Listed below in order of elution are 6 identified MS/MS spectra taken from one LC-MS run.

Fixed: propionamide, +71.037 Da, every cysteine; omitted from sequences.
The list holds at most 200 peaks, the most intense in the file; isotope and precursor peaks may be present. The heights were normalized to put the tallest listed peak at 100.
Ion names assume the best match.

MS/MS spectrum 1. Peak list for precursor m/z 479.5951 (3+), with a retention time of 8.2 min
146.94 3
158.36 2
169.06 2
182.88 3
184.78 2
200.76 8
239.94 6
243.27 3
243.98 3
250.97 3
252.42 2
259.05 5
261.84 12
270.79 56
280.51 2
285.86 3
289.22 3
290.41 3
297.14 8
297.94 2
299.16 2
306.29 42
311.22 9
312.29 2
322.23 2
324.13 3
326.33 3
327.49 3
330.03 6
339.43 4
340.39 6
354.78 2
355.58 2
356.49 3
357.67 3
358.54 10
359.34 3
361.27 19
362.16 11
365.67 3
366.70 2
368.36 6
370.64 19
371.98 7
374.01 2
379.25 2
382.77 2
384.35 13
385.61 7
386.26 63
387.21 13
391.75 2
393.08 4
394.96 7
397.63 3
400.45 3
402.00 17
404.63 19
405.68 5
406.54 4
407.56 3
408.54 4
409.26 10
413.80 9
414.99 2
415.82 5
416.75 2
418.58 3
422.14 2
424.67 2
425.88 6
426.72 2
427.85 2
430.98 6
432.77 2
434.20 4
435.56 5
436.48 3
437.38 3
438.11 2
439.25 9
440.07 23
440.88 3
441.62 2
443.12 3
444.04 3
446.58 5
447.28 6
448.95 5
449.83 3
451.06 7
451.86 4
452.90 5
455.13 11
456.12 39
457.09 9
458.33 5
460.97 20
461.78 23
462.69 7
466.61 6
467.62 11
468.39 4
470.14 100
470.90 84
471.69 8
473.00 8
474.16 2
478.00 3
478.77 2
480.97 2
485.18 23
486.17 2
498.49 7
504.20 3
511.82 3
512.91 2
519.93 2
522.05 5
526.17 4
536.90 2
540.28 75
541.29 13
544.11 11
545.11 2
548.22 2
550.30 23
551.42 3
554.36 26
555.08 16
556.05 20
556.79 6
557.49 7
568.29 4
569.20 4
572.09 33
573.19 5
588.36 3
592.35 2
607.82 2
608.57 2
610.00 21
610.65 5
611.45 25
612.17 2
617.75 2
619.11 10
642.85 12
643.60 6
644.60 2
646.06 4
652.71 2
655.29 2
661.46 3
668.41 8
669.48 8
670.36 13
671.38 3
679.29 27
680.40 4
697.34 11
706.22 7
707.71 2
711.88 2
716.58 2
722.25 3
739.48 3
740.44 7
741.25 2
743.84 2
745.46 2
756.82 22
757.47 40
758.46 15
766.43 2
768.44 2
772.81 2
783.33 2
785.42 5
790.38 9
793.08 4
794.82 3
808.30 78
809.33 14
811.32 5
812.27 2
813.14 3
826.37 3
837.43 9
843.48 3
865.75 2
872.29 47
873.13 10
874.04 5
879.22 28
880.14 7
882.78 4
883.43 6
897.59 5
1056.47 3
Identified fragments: y_5 (540.28), y_5²⁺ (270.79), y_6 (611.45), y_6²⁺ (306.29), y_7 (740.44), y_11²⁺ (555.08), y_12²⁺ (619.11), b_6 (568.29), b_7 (697.34), b_8 (826.37), b_8²⁺ (413.80), b_3-H2O (311.22), b_4-NH3 (409.26), b_6-H2O (550.30), y_7²⁺ or y_11³⁺ (370.64), y_5 iso1 (541.29), b_6-H2O iso1 (551.42), y_7 iso1 (741.25)
Peptide candidates:
  EAKPAAEEAPAKPK, near certain
Precursor error: -2.5 ppm
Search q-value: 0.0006
From protein: Large ribosomal subunit protein bL17 (rplQ, A0ABQ0E987)
Protein's organism: Desulfovibrio falkowii

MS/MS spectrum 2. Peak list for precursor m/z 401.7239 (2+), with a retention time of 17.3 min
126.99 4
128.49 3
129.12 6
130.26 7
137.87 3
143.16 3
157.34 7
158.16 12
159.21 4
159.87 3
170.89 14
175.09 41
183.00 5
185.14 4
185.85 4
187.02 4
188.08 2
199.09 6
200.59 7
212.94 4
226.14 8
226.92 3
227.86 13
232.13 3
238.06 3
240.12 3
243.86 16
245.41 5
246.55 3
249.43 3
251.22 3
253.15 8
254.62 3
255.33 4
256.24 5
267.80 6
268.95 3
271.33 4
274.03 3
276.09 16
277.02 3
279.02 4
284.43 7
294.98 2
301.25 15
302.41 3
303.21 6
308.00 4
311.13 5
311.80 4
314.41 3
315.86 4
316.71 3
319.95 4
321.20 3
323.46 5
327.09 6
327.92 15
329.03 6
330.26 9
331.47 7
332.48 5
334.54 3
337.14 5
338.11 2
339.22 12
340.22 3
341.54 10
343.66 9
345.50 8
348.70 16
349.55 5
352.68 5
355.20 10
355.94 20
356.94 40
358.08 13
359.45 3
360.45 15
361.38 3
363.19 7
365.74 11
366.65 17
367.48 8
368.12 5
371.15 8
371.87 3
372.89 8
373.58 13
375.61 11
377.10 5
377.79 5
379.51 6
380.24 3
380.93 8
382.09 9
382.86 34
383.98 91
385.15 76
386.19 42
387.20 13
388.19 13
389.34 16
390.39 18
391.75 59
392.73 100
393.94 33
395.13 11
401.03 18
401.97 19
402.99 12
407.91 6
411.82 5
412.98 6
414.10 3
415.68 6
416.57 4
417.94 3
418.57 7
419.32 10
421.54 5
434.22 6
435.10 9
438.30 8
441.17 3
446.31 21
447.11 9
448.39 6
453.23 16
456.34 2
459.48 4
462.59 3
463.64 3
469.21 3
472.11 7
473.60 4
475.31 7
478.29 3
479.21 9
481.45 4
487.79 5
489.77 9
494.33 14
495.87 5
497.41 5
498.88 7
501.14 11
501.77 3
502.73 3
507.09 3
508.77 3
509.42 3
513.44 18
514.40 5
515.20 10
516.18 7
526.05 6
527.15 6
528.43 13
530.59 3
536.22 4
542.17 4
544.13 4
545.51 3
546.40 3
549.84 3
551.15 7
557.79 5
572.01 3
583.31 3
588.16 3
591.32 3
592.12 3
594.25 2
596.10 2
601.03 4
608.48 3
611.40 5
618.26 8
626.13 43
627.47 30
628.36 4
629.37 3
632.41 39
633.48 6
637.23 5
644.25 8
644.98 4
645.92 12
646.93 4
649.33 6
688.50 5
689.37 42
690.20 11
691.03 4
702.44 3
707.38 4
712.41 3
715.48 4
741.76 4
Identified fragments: y_1 (175.09), y_2 (276.09), y_3 (389.34), y_4 (446.31), y_6 (632.41), y_7 (689.37), b_4 (356.94), b_4-H2O (339.22), precursor-H2O²⁺ (392.73), b_4 iso1 (358.08), y_6 iso1 (633.48), y_7 iso1 (690.20)
Peptide candidates:
  LGGEGLTR, near certain
Precursor error: -1.5 ppm
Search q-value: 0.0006
From protein: glycine dehydrogenase (aminomethyl-transferring) (gcvPB, A0ABQ0E8X6)
Protein's organism: Desulfovibrio falkowii

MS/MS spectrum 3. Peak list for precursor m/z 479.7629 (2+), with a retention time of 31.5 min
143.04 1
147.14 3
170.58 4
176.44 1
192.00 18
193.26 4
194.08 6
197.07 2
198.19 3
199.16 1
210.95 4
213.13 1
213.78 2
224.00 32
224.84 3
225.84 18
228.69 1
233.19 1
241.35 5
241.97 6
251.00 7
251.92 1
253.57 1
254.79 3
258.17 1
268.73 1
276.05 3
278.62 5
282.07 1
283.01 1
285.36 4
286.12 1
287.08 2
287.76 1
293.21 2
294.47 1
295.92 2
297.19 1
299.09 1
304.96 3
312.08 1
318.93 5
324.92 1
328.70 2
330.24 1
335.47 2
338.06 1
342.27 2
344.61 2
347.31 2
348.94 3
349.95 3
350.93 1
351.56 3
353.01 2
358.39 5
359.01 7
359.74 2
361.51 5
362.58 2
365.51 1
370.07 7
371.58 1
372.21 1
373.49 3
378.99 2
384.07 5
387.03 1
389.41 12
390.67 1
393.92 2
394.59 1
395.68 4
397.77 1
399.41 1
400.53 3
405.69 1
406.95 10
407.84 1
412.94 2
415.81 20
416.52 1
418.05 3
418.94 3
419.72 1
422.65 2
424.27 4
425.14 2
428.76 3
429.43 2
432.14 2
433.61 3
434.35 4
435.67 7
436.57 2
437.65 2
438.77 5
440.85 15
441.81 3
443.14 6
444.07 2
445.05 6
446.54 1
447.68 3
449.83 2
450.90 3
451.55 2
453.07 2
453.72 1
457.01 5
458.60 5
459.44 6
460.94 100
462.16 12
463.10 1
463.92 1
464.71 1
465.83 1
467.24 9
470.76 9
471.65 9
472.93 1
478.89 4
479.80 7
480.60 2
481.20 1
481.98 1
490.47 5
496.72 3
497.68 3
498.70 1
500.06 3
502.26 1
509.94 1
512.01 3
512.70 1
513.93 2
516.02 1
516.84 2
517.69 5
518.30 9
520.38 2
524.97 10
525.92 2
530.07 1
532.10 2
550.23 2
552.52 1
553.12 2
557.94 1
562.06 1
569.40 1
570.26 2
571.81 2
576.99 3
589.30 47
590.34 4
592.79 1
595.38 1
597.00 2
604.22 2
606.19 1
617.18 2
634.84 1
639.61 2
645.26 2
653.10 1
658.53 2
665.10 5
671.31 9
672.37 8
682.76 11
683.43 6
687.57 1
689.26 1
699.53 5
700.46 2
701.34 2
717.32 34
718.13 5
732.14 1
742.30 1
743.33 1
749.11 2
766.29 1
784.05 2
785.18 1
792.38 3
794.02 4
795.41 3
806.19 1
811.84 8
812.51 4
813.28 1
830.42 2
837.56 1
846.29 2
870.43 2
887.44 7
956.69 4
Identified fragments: y_1 (147.14), y_2 (276.05), y_3 (389.41), y_4 (518.30), y_5 (589.30), y_6 (717.32), y_7 (830.42), y_7²⁺ (415.81), y_8 (887.44), b_6 (570.26), b_7 (683.43), b_3-H2O (224.00), precursor-H2O²⁺ (470.76), y_5 iso1 (590.34), y_6 iso1 (718.13)
Peptide candidates:
  AGLQAEIEK, near certain
Precursor error: -1.9 ppm
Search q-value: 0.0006
From protein: inorganic diphosphatase (Defa_15280, A0ABQ0E8F7)
Protein's organism: Desulfovibrio falkowii

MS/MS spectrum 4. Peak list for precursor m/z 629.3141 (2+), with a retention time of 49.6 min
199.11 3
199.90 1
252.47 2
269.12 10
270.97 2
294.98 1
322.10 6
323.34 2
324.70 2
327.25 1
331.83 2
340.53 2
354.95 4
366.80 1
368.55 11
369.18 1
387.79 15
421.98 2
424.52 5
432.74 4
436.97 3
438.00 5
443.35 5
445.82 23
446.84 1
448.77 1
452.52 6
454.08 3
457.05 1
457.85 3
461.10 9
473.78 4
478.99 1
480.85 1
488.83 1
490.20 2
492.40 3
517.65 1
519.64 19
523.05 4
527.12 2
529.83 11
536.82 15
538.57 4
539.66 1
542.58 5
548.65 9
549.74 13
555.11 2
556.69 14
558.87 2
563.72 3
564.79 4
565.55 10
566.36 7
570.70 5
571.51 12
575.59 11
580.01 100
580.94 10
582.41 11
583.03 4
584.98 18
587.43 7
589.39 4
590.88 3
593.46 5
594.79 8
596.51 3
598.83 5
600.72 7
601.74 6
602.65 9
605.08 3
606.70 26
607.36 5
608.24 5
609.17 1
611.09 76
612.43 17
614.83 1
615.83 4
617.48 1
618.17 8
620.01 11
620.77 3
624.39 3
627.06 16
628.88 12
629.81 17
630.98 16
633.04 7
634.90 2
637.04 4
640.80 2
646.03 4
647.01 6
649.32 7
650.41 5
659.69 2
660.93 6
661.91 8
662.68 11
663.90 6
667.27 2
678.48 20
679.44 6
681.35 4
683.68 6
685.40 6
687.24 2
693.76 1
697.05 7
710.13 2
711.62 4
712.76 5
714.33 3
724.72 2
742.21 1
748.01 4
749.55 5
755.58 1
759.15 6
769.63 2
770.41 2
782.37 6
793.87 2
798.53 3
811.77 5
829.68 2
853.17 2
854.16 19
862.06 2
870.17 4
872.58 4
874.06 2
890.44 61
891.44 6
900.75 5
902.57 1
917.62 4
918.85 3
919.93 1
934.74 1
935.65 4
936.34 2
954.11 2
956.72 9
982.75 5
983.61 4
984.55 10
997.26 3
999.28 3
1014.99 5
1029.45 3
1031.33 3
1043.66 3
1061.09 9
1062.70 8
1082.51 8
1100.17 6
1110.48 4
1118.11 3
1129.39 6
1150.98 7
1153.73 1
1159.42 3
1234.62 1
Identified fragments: y_2 (322.10), y_4 (492.40), y_6 (678.48), y_8 (890.44), y_8²⁺ (445.82), y_11²⁺ (580.01), y_6 iso1 (679.44), y_8 iso1 (891.44)
Peptide candidates:
  VPGNPDGEAVFR, very likely
Precursor error: -1.0 ppm
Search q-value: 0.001
From protein: Nickel-dependent hydrogenase large subunit (Defa_06480, A0ABQ0E623)
Protein's organism: Desulfovibrio falkowii

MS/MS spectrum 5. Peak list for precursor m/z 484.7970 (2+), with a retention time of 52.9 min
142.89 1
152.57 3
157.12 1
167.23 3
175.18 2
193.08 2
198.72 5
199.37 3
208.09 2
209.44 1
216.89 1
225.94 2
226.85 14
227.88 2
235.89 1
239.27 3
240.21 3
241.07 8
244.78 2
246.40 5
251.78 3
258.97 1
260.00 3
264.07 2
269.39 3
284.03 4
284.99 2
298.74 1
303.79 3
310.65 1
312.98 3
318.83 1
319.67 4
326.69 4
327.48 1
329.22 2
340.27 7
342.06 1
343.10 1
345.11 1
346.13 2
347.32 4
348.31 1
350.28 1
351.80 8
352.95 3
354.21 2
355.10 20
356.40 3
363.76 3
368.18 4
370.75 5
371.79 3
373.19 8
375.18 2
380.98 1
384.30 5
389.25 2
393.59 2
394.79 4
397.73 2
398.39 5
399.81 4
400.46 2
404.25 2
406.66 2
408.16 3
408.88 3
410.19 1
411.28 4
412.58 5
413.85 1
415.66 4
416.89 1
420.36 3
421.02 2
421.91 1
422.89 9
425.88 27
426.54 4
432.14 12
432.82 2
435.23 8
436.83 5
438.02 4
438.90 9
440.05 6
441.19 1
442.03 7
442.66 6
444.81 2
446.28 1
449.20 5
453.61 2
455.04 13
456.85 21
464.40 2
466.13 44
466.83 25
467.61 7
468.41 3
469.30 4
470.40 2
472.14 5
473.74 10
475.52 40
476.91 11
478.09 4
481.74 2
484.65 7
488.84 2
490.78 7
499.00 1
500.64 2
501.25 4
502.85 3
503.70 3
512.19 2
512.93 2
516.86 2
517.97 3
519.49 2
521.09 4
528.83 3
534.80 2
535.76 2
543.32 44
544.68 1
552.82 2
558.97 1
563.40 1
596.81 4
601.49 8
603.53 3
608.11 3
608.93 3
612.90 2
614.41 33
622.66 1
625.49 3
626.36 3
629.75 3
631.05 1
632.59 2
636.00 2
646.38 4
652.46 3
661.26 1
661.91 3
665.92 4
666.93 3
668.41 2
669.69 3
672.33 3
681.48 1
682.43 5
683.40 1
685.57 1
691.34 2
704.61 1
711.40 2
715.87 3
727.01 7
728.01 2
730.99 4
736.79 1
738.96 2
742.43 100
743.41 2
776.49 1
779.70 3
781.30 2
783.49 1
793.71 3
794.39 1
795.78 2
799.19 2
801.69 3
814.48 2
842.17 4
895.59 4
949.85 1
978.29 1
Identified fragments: y_5 (543.32), y_6 (614.41), y_8 (742.43), b_2 (226.85), b_4 (355.10), b_5-H2O (408.16), precursor-H2O²⁺ (475.52), y_8 iso1 (743.41)
Peptide candidates:
  LLGAAGPTLR, very likely
Precursor error: -2.1 ppm
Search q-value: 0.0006
From protein: Nickel-dependent hydrogenase large subunit (Defa_06480, A0ABQ0E623)
Protein's organism: Desulfovibrio falkowii

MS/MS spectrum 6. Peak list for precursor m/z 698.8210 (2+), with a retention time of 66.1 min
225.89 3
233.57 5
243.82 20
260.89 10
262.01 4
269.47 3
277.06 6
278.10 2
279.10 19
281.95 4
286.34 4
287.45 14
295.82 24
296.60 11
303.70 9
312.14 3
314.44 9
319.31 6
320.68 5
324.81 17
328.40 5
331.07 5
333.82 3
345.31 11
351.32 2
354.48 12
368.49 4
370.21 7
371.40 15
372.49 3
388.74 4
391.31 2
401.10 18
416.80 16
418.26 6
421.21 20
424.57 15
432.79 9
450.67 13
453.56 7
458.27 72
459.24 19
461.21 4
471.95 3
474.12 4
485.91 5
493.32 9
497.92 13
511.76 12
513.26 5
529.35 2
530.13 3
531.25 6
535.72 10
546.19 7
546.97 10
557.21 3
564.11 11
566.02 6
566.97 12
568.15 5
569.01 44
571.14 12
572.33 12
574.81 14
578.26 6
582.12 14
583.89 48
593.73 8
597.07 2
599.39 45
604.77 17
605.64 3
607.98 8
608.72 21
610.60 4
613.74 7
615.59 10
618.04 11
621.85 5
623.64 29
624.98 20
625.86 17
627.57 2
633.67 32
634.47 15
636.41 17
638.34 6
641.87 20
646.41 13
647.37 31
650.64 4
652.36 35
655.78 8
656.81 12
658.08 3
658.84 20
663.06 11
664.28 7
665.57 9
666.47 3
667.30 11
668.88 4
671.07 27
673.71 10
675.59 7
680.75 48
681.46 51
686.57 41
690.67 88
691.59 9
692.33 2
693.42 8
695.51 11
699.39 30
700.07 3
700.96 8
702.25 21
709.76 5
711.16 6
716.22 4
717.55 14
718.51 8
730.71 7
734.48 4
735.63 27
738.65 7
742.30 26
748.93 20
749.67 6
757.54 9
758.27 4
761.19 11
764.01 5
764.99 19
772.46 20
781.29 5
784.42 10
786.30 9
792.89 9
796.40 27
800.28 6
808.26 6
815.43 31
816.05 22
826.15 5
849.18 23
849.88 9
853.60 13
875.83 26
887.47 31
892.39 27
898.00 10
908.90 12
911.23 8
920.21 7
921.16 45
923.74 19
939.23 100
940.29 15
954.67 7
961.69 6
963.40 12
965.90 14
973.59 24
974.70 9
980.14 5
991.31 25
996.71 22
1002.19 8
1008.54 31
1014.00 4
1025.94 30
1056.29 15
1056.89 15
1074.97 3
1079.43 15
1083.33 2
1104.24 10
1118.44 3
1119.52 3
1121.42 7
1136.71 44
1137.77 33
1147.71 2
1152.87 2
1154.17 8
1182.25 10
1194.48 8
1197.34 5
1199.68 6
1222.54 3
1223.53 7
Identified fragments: y_3 (371.40), y_4 (458.27), y_6 (686.57), y_7 (815.43), y_9 (973.59), y_10 (1136.71), y_10²⁺ (569.01), y_11²⁺ (633.67), b_5 (582.12), b_6 (711.16), b_7 (826.15), b_8 (939.23), b_11 (1222.54), b_4-H2O (493.32), b_7-H2O (808.26), precursor-NH3²⁺ (690.67), y_3 iso1 (372.49), y_4 iso1 (459.24), b_8 iso1 (940.29), y_9 iso1 (974.70), y_10 iso1 (1137.77)
Peptide candidates:
  MEYSAEDISPVR, near certain
Precursor error: -4.7 ppm
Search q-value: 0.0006
From protein: Trigger factor (tig, A0ABQ0E9B9)
Protein's organism: Desulfovibrio falkowii

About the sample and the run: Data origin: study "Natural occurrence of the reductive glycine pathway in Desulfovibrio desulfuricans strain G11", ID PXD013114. The sample comes from Desulfovibrio falkowii. Proteolytic enzyme: trypsin. The spectra come from LTQ Orbitrap, and fragmentation was by CID. Fragment m/z values are accurate only to about 0.5.